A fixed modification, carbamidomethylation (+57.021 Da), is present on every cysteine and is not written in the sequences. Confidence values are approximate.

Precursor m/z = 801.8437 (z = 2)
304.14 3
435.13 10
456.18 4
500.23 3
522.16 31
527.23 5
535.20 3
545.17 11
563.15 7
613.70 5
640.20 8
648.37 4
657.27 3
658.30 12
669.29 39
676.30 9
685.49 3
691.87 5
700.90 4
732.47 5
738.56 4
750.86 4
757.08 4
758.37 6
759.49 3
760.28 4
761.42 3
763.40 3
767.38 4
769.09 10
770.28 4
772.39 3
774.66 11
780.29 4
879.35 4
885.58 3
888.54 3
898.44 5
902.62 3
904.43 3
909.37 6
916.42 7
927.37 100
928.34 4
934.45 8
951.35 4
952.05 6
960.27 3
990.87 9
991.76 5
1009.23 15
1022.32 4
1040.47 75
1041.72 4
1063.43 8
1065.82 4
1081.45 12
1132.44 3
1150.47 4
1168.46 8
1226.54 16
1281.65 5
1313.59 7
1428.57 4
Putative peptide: SN(deam)SSWLEEFSMER, probability 98%
Elemental formula: C68H99N17O26S
Calculated monoisotopic mass: 1601.6668 Da
Precursor error: +3.8 ppm
Matched intensity: 69%
Bond coverage: 11 of 12
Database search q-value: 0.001
Observed mass: 1601.673 Da
Order not fixed by the main ion series: none
Fragment ions:
y2+: 304.14
y3+: 435.13
y4+: 522.16
a5+: 535.20
b5-H2O+: 545.17
b5+: 563.15
y10++: 657.27
b6-H2O+: 658.30
y5+: 669.29
b6+: 676.30
y11++: 700.90
y12++: 758.37
y6-H2O+: 780.29
y7-H2O+: 909.37
b8-H2O+: 916.42
y7+: 927.37
y7+ iso1: 928.34
b8+: 934.45
y8+: 1040.47
b9-H2O+: 1063.43
b9+: 1081.45
b10-H2O+: 1150.47
b10+: 1168.46
y9+: 1226.54
y10+: 1313.59
b12+: 1428.57

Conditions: Organisms in this study: Mus musculus and Rattus norvegicus. Experimental condition: material: brain membrane fraction; treatment: affinity purification with anti-CAC1E; method: Orbitrap Elite, CID top10. The enzyme used for digestion was trypsin. Dissociation method: CID. Fragment m/z values are accurate only to about 0.5.